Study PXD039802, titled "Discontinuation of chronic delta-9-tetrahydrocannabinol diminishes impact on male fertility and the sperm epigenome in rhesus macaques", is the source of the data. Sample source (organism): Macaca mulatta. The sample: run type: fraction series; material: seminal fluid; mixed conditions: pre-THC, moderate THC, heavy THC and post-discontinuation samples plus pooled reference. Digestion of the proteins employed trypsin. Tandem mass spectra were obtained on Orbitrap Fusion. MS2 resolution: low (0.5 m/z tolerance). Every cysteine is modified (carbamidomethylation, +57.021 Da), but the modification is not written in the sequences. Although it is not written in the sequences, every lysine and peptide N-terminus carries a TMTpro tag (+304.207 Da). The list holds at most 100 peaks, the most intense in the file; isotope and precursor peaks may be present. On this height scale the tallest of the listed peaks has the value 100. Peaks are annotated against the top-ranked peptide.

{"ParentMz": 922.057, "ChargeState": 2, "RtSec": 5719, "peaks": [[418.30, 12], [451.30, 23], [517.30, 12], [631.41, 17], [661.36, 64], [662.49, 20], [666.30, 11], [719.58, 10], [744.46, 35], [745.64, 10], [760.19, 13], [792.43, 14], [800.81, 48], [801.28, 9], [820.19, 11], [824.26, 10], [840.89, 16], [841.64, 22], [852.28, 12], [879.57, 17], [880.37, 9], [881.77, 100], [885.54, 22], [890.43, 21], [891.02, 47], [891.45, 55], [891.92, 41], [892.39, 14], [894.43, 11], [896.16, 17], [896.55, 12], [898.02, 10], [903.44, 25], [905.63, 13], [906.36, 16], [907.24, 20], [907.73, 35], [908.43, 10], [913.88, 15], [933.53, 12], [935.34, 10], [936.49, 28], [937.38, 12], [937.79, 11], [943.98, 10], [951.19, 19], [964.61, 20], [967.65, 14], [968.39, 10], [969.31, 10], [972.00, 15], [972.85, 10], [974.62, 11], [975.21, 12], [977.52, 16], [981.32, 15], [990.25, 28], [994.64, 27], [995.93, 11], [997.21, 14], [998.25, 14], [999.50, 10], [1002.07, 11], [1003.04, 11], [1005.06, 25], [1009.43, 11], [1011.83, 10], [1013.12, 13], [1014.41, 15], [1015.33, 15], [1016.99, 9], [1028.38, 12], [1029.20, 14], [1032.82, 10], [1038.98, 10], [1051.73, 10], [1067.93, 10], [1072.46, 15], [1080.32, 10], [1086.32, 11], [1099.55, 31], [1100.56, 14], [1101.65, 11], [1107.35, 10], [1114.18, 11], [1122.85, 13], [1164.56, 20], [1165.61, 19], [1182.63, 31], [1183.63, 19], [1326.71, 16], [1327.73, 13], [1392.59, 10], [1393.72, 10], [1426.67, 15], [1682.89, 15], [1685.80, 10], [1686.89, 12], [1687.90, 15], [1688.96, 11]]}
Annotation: 418.30 -> b1; 451.30 -> y1; 517.30 -> b2; 631.41 -> b3; 661.36 -> y3; 662.49 -> y3 isotope; 744.46 -> b4; 745.64 -> b4 isotope; 792.43 -> y4; 879.57 -> y5; 907.73 -> b5; 936.49 -> y6; 937.38 -> y6 isotope; 964.61 -> b6; 1099.55 -> y7; 1100.56 -> y7 isotope; 1164.56 -> b8-H2O; 1182.63 -> b8; 1183.63 -> b8 isotope; 1326.71 -> y9; 1327.73 -> y9 isotope
Proposed sequence: LVNIYGSMPLK
Match probability: 0.99
Modified residues: only the fixed ones | Formula: C73[13C]14H145N15[15N]4O21S | Calculated monoisotopic mass: 1842.0934 Da | Bonds covered: 9 of 10 | Residues the ladder does not order: P9-L10